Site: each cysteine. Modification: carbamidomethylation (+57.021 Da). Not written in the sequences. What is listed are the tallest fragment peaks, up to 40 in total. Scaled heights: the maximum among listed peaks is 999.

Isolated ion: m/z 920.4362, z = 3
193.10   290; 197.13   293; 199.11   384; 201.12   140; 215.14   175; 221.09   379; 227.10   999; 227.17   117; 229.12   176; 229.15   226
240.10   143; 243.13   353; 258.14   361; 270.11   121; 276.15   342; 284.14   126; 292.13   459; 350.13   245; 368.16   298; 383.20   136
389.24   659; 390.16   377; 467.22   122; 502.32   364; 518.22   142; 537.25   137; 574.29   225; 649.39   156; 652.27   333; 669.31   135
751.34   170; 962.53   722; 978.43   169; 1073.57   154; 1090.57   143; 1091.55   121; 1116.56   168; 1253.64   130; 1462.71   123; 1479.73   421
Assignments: 276.15 [y2 +EK], 389.24 [y3 +L], 502.32 [y4 +I], 649.39 [y5 +F], 962.53 [y8 +GQQ], 1090.57 [y9 +Q], 1253.64 [y10 +Y], 1479.73 [y12 +PE], 669.31 [b6], 258.14 [y2-H2O], 1073.57 [y9-NH3], 1462.71 [y12-NH3], 368.16 [b4-H2O], 652.27 [b6-NH3], 751.34 [b7-NH3], 193.10 [GY-CO internal], 199.11 [PE-CO internal], 215.14 [LE-CO internal], 221.09 [GY internal], 227.10 [PE internal], 227.17 [IL internal], 243.13 [LE internal], 284.14 [PW internal], 292.13 [YQ internal], 350.13 [GYE internal], 383.20 [PWV internal], 390.16 [EYP internal], 518.22 [PEYQ internal]
Rank 1: VDNGPWVGYEYPEYQGQQFILEK 90%
PTMs: none; Elemental formula: C129H179N29O39; Precursor mass error: -1.7 ppm; Intensity explained: 81%; Backbone bonds with an ion: 9 of 22; Source protein: Beta-crystallin A2 (cryba2a, Q6IQU2); Position in protein: 50-72; Precursor neutral mass: 2758.287 Da; Order taken from the database: V1-W6, V7-Y11, P12-E13, G16-Q18, E22-K23

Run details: Taxon: Danio rerio. Conditions of this sample: material: whole larvae; time: 6 days post fertilization. The enzyme used for digestion was trypsin. Instrument | Q Exactive.